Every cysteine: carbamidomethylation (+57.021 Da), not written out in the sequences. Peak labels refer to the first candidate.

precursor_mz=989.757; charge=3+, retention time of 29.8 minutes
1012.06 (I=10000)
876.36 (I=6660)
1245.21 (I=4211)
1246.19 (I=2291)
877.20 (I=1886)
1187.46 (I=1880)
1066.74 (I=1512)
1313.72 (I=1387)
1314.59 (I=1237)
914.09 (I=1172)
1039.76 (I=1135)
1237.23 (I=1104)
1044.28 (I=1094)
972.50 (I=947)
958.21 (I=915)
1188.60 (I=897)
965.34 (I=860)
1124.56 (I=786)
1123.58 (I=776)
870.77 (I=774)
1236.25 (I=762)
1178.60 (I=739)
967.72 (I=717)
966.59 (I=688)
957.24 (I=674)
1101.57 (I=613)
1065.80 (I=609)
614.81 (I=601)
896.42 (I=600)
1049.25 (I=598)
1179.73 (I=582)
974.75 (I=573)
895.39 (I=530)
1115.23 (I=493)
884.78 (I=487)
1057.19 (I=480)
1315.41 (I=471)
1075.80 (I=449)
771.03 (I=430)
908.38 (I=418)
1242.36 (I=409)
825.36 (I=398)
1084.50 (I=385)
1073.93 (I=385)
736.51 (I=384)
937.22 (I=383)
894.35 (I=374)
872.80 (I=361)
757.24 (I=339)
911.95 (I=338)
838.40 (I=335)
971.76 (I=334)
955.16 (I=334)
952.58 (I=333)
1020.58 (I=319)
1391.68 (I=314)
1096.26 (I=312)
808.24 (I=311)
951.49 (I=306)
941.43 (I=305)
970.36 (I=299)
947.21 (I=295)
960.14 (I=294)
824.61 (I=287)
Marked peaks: 1123.58 -> y19^2+, 1245.21 -> y21^2+, 1313.72 -> y22^2+, 876.36 -> y22^3+, 914.09 -> y23^3+, 1187.46 -> y20^2+ or b19-H2O^2+
Best match: DLIHDQDEEEEEEEGQRFYAGGSER - highly likely, 90%
PTMs: none
Calculated mass: 2966.2438 Da
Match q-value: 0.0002
Source protein: NSFL1 cofactor p47 (Nsfl1c, O35987)
Protein positions: 77-101
Precursor neutral mass: 2966.249 Da
Order not fixed by the main ion series: D1-L2, D5-Q6, D7-R25

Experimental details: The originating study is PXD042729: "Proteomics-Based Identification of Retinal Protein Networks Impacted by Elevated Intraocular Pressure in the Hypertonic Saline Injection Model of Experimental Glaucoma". The sample originates from Rattus norvegicus. Sample conditions: strain: Brown Norway; material: retina; health: ocular hypertension; treatment: hypertonic saline episcleral vein injection; time: 3 weeks after ocular hypertension. Digestion of the proteins employed trypsin. The instrument in this experiment was LTQ Orbitrap Velos. Expect fragment mass errors of up to 0.5 m/z.